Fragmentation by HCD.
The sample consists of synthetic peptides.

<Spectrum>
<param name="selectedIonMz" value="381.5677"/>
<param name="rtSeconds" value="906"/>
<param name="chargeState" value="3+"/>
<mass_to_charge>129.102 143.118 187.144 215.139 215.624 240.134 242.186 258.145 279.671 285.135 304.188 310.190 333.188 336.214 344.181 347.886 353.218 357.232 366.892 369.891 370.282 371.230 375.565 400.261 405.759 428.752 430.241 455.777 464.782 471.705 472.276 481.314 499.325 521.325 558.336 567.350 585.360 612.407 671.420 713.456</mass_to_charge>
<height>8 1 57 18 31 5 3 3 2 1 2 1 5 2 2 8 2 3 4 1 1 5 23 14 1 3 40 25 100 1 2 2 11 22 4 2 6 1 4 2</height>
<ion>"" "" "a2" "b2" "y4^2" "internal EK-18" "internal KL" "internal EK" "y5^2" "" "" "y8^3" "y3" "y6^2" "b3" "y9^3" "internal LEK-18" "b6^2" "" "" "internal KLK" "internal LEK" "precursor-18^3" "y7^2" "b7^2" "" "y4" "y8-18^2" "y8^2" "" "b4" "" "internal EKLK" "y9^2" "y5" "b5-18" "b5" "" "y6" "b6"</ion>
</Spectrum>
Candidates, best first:
- TLEKLKPGTR [confident, 99%]
Molecular formula: C50H91N15O15; Mass error: -0.6 ppm; Share of listed intensity explained: 94%; Observed mass: 1141.681 Da; Order not fixed by the main ion series: G8-R10